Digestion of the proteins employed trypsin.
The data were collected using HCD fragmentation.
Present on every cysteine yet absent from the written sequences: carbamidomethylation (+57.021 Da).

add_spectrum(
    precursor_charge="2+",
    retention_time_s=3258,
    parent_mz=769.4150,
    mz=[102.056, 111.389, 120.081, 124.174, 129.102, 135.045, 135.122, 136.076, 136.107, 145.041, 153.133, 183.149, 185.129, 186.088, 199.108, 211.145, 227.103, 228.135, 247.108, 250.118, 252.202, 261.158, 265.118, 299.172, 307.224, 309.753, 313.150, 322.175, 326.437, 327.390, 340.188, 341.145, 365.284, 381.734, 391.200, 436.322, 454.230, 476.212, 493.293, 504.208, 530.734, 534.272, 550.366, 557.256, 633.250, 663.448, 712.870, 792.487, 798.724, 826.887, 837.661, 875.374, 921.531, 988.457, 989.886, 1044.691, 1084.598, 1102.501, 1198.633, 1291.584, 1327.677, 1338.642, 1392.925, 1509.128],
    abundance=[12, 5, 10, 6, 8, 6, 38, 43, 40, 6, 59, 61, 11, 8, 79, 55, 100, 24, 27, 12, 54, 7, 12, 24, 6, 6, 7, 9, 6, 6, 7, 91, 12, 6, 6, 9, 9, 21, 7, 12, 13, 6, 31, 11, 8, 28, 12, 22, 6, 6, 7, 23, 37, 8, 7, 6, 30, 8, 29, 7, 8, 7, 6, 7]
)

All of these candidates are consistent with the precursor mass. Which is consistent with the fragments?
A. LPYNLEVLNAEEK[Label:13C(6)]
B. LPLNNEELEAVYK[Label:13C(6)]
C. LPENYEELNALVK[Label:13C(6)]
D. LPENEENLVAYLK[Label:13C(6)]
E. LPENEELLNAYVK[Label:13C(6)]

C.

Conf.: very high, 99%
Annotated peaks: 102.056 [imm. E], 135.122 [y1-H2O], 136.076 [imm. Y], 136.107 [y1-NH3], 153.133 [y1], 183.149 [a2], 185.129 [internal AL], 186.088 [internal NA], 199.108 [internal PE-CO], 211.145 [b2], 227.103 [internal PE], 228.135 [internal LN], 252.202 [y2], 299.172 [internal LNA], 322.175 [b3-H2O], 340.188 [b3], 341.145 [internal PEN], 365.284 [y3], 436.322 [y4], 454.230 [b4], 504.208 [internal PENY], 550.366 [y5], 633.250 [internal PENYE], 663.448 [y6], 712.870 [y12++], 792.487 [y7], 875.374 [b7], 921.531 [y8], 988.457 [b8], 1084.598 [y9], 1102.501 [b9], 1198.633 [y10], 1327.677 [y11]